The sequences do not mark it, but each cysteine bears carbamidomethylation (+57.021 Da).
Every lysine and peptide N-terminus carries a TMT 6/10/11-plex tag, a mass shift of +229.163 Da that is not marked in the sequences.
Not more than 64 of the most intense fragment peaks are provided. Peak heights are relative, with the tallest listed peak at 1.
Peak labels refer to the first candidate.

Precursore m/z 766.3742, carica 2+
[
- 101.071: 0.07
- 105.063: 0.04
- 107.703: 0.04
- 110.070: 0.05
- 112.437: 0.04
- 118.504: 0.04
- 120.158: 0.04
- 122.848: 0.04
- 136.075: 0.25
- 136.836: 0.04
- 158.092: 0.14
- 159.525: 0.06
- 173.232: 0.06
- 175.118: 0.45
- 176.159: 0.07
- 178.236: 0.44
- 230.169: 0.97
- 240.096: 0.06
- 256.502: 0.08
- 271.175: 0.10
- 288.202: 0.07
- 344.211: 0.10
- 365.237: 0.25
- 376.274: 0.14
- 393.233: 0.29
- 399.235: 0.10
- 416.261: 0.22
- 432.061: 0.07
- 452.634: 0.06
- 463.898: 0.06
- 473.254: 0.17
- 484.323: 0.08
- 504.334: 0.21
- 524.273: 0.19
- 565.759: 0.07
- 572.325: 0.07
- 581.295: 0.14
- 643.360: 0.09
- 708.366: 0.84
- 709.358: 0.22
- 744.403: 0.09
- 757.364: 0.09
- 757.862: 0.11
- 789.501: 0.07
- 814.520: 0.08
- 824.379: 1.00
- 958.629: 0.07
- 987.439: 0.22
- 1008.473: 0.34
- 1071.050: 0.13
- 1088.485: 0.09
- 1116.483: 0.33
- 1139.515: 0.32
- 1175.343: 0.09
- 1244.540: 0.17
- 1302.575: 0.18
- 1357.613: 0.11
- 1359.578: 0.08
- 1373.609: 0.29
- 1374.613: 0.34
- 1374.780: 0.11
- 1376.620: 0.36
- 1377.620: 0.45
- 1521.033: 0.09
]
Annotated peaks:
y1	175.118
y2	288.202
y3	416.261
y5	708.366
y8	1008.473
y9	1139.515
b1	393.233
b2	524.273
b3	581.295
b4	709.358
b5	824.379
b6	987.439
b7	1116.483
b8	1244.540
y1-NH3	158.092
y2-NH3	271.175
y3-NH3	399.235
a1	365.237
a7	1088.485
precursor-H2O++	757.364
precursor-NH3++	757.862
Imm-Q	101.071
Imm-Y	136.075
intact tag	230.169
Peptide matches: {"YMGQDYEQLR": 0.99}
Molecular formula: C64[13C]4H103N16[15N]O21S
Theoretical neutral mass: 1530.7340 Da
Cleavages seen: 9 of 9
Protein: Calpain-1 catalytic subunit (IARS1, A0ABI7ZY33)
Location: 123-132
Order not shown by the fragments: none

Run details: Species: Felis catus. Enzyme: trypsin. The spectra were recorded on Orbitrap Fusion Lumos.